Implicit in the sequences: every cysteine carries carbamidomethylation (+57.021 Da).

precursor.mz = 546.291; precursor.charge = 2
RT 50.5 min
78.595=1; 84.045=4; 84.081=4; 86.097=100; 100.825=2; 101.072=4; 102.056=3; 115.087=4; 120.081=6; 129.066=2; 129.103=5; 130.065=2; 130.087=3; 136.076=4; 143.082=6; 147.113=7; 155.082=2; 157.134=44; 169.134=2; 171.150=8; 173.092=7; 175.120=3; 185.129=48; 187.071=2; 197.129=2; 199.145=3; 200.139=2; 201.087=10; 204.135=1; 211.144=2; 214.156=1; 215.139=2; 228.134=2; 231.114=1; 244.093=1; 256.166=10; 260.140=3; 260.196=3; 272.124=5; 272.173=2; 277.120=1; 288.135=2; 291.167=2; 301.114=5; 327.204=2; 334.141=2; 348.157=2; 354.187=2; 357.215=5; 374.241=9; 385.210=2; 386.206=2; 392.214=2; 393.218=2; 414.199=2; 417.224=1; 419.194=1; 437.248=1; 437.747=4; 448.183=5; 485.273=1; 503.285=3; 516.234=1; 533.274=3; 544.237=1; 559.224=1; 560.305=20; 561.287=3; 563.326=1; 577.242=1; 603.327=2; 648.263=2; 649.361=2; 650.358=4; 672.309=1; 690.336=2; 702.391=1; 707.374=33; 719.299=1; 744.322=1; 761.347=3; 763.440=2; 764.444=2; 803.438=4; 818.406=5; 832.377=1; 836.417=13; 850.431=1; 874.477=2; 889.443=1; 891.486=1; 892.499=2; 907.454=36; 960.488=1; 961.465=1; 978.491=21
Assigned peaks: y1+ (147.11), y2+ (260.20), y3+ (374.24), y4+ (503.29), y5+ (560.31), y6+ (707.37), y6++ (354.19), y7+ (836.42), y8+ (907.45), y9+ (978.49), b2+ (185.13), b3+ (256.17), b4+ (385.21), b8+ (832.38), y1-H2O+ (129.10), y1-NH3+ (130.09), y3-NH3+ (357.22), y4-H2O+ (485.27), y7-H2O+ (818.41), y8-H2O+ (889.44), y9-H2O+ (960.49), y9-NH3+ (961.47), a2+ (157.13), internal AA-CO (115.09), internal AA (143.08), internal AE-CO (173.09), internal GE (187.07), internal NI-CO (200.14), internal AE (201.09), internal NI (228.13), internal EN (244.09), internal AAE (272.12), internal EF (277.12), internal GEN (301.11), internal EFG (334.14), internal AEF (348.16), internal GENI (414.20), internal AAEF (419.19), internal FGEN (448.18), imm E-H2O (84.05), imm K-NH3 (84.08), imm L/I (86.10), imm E (102.06), imm F (120.08)
Call: IAAEFGENIK 99%
Mods: none | Formula: C49H78N12O16 | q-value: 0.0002 | Protein: Malate dehydrogenase (mdh, D8DU30) | Stretches of unproven order: none

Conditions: In terms of species, the sample is from Segatella baroniae B14. Sample conditions: strain: B14; material: cells; medium: M2-B. The digesting enzyme was trypsin. Instrument: Q Exactive HF; fragmentation: HCD.